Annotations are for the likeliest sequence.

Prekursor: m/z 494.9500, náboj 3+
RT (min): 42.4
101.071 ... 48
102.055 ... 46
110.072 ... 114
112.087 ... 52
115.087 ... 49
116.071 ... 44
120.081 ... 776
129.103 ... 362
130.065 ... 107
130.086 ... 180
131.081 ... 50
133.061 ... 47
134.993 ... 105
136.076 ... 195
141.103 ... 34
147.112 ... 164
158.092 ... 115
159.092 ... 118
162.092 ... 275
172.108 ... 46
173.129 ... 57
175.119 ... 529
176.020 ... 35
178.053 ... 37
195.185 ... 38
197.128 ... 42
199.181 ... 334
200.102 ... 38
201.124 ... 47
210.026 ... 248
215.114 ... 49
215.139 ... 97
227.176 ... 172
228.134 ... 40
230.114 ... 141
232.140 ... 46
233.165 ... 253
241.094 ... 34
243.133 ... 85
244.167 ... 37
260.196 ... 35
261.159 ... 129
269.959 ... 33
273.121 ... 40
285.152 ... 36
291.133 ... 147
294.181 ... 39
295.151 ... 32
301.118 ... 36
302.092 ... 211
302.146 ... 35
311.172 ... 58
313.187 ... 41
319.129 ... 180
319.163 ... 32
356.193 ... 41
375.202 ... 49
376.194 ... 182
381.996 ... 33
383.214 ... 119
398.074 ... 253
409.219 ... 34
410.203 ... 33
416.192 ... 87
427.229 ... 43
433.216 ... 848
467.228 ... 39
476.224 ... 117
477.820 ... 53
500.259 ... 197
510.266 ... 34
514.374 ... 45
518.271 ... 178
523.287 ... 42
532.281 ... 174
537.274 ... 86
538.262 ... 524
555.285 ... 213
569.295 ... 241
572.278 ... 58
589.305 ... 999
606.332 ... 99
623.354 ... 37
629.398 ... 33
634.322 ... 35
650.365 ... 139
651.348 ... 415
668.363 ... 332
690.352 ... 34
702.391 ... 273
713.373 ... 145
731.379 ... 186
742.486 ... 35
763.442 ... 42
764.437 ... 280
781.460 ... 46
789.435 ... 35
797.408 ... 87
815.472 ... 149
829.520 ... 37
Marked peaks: y1 +R 175.119, y2 +G 232.140, y4 +GS 376.194, y5 +G 433.216, y6 +V 532.281, y7 +G 589.305, y7^2+ 295.151, y8 +L 702.391, y9 +L 815.472, b2 +QA 200.102, b3 +L 313.187, b6 +GNA 555.285, b7 +L 668.363, b8 +L 781.460, y1-NH3 158.092, y2-NH3 215.114, y3-NH3 302.146, y5-NH3 416.192, y7-NH3 572.278, b5-NH3 467.228, b6-H2O 537.274, b6-NH3 538.262, b7-H2O 650.365, b7-NH3 651.348, b8-H2O 763.442, b8-NH3 764.437, a1 101.071, a2 172.108, LL-CO internal 199.181, LL internal 227.176, ALGN internal 356.193, Imm-R-NH3 112.087
Best hit: QALGNALLLGVGGSGR (very likely, 95%) / QALNGALLLGVGGSGR (long shot, 5%)
These differ by one swap of neighbours.
Molecular formula: C63H111N21O20 | Theoretical neutral mass: 1481.8314 Da | Backbone bonds with an ion: 11 of 15 | Source protein: Dynein axonemal heavy chain 1 (DNAH1, Q9P2D7) | Position in protein: 2577-2592 | Taxon: Homo sapiens | Neutral mass: 1481.828 Da

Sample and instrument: The origin of the sample is Homo sapiens. Sample details: material: ejaculated spermatozoa. The digest was prepared with trypsin. Ion dissociation was performed by HCD.